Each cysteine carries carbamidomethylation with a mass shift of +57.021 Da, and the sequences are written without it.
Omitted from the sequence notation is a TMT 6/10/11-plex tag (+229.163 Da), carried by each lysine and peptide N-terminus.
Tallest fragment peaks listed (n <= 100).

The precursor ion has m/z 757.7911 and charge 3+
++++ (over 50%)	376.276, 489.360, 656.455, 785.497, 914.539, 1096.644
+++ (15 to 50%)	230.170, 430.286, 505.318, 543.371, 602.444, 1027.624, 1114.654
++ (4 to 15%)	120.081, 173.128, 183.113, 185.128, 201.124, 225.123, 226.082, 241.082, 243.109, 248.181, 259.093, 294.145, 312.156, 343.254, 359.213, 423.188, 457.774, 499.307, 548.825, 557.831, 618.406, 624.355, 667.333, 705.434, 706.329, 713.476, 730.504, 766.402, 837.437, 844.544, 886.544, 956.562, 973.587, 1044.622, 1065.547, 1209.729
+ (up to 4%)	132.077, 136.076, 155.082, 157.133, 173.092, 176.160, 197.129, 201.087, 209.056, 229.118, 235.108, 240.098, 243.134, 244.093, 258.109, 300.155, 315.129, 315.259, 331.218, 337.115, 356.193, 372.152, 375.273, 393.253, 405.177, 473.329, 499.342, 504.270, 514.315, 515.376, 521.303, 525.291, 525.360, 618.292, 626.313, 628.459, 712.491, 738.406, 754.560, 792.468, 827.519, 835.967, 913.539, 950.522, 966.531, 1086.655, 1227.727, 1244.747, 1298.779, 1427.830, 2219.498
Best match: LSLLEELSLAENQLLK
Certainty: almost certain, 99%
Close rivals: n/a
Theoretical neutral mass: 2270.3503 Da; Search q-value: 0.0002; Organism: Homo sapiens
Interpreted peaks:
int. LA-CO 157.133
int. AE-CO 173.092
int. SL-CO 173.128
int. SL-H2O 183.113
int. LA 185.128
int. AE 201.087
int. SL 201.124
int. LE-H2O 225.123
int. EN-H2O 226.082
tag ion 230.170
int. EE-H2O 241.082
int. NQ 243.109
int. LE 243.134
int. EN 244.093
int. EE 259.093
int. AEN 315.129
a1 315.259
b1 343.254
int. NQL 356.193
int. ENQ 372.152
y1 376.276
b2 430.286
y2 489.360
a3 515.376
b3-H2O 525.360
b3 543.371
y3 602.444
a4 628.459
b4 656.455
y4-H2O 712.491
y4-NH3 713.476
y4 730.504
b5 785.497
y5-NH3 827.519
y5 844.544
a6 886.544
b6 914.539
y6-NH3 956.562
y6 973.587
b7 1027.624
y7 1044.622
a8 1086.655
b8-H2O 1096.644
b8 1114.654
b9-H2O 1209.729
y9 1244.747
b10 1298.779
b11 1427.830

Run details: Source organism: Homo sapiens. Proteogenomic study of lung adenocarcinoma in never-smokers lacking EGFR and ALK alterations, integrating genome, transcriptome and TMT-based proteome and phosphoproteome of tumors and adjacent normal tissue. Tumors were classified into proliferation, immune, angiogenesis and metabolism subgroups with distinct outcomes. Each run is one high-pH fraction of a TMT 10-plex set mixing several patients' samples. Conditions of this sample: material: lung tissue; clinical group: never-smoker lung adenocarcinoma without EGFR or ALK alteration; extract: tryptic peptides, high-pH reversed-phase fraction, global proteome; fraction: 13. Digestion: trypsin. For these measurements the instrument was Q Exactive and fragmentation was done by HCD.